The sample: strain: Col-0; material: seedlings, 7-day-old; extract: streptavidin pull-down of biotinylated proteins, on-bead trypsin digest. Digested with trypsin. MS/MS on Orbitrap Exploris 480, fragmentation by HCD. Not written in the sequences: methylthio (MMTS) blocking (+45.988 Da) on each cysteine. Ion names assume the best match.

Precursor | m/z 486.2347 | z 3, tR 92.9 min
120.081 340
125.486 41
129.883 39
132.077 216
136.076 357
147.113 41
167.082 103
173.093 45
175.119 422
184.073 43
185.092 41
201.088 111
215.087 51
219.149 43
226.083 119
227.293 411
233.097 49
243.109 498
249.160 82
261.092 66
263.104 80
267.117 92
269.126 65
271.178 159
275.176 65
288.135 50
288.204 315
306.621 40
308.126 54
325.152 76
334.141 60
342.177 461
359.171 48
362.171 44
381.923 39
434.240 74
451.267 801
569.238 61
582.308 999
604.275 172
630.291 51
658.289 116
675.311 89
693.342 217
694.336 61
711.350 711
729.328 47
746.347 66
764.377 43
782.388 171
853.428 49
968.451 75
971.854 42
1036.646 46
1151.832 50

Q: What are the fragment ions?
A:
ion	m/z
y1	175.12
y2	288.20
y3	451.27
y4	582.31
y5	711.35
y6	782.39
y7	853.43
y8	968.45
b2	243.11
b3	342.18
b5	604.28
b6	675.31
b7	746.35
y2-NH3	271.18
y3-NH3	434.24
y5-H2O	693.34
y6-H2O	764.38
b2-NH3	226.08
b3-NH3	325.15
b6-NH3	658.29
b7-NH3	729.33
int(AE-CO)	173.09
int(AE)	201.09
int(EM-CO)	233.10
int(EM)	261.09
int(FD)	263.10
int(FDA)	334.14
int(VFD)	362.17
F immonium	120.08
Y immonium	136.08

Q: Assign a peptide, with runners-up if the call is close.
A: NQVFDAAEMYLR - confident, 99%

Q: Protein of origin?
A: AAA-ATPase At2g18193 (At2g18193, Q8GW96), residues 72 to 83 (shared; other genes: 4).

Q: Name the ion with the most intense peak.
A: The ion observed at m/z 582.308 is y4. It represents the last 4 residues (MYLR), charge 1+.

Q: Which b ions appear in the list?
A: b2, b3, b5, b6 and b7.